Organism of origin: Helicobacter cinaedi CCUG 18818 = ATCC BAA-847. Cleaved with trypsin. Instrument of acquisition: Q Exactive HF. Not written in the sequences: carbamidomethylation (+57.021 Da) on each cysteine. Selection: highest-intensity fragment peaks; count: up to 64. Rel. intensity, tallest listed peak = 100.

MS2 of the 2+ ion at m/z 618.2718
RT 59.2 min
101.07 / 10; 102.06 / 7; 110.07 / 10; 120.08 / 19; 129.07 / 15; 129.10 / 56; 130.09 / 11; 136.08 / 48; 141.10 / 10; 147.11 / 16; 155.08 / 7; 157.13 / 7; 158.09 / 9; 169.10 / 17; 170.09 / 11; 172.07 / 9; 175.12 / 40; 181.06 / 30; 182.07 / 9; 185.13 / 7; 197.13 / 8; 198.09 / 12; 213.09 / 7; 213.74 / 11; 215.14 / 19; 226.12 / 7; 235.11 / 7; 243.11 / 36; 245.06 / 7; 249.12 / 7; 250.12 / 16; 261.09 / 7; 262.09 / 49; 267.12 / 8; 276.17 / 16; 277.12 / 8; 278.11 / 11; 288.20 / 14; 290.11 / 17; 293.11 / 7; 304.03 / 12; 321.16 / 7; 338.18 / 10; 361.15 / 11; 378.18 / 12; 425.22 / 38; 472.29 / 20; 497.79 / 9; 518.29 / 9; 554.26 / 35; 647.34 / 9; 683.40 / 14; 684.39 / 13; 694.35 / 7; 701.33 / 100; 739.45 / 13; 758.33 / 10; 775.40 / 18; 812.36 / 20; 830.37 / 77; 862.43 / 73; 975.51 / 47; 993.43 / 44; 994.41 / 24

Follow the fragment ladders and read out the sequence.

The precursor is at m/z 618.2718, its charge is 2+, and its neutral mass is 1234.529 Da.

In the y series, reading runs from the C-terminus and begins at water plus a proton (19.018):
y1 175.12: +156.10 = R
y2 338.18: +163.06 = Y
y3 425.22: +87.04 = S
y4 554.26: +129.04 = E
y5 701.33: +147.07 = F
y6 830.37: +129.04 = E
y7 993.43: +163.06 = Y
The whole peptide (MH+) lies 242.11 above the last y ion, matching possibly N + Q (order not shown)

b ladder (N-terminus first), start = proton (1.007):
b? 129.07: +128.06 = possibly Q, or A + G (order not shown)
b? 243.11: +114.04 = N

Sequence with mass gaps: (128.06 Da)NYEFESYR.

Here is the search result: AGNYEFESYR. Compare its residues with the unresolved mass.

- AG: calculated 128.059, observed 128.06
Whole peptide: calculated 1234.525 Da, measured 1234.529.

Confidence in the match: 99%
Labelled peaks:
101.07,a2
102.06,Imm-E
120.08,Imm-F
129.07,b2
136.08,Imm-Y
158.09,y1-NH3
172.07,int GN
175.12,y1
243.11,b3
249.12,int EF-CO
250.12,int NY-CO
277.12,int EF
278.11,int NY
293.11,int YE
321.16,y2-NH3
338.18,y2
425.22,y3
554.26,y4
701.33,y5
812.36,y6-H2O
830.37,y6
993.43,y7